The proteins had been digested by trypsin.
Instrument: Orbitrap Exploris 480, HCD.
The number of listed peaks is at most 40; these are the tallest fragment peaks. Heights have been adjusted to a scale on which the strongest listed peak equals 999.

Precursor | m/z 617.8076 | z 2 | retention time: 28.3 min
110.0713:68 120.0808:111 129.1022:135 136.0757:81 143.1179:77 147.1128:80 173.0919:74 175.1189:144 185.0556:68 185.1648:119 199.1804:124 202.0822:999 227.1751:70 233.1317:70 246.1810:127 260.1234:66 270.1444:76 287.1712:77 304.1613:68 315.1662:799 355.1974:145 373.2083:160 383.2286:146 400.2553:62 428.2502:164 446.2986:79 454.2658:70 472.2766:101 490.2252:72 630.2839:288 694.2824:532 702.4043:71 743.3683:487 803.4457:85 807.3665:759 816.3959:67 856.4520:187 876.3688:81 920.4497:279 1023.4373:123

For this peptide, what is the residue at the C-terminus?
R, that is, arginine.

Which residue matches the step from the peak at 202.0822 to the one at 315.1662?
The gap equals 113.0840 and corresponds to leucine or isoleucine (L/I), which has a residue mass of 113.0841.

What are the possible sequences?
* SNLILGM[Oxidation]GEER | secure, 99%

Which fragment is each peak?
| m/z | ion |
|---|---|
| 175.1189 | y1 +R |
| 304.1613 | y2 +E |
| 490.2252 | y4 +GE |
| 694.2824 | y6 +GM[Oxidation] |
| 807.3665 | y7 +L |
| 920.4497 | y8 +I |
| 202.0822 | b2 +SN |
| 315.1662 | b3 +L |
| 428.2502 | b4 +I |
| 630.2839 | y6-CH4SO |
| 743.3683 | y7-CH4SO |
| 856.4520 | y8-CH4SO |
| 185.0556 | b2-NH3 |
| 287.1712 | a3 |
| 400.2553 | a4 |
| 199.1804 | int LI-CO |
| 227.1751 | int LI |

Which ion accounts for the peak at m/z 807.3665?
Assignment for m/z 807.3665: y7, i.e. the last 7 residues (LGMGEER), charge 1+.

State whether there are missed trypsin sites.
Zero missed sites.

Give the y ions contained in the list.
y1, y2, y4, y6, y7 and y8.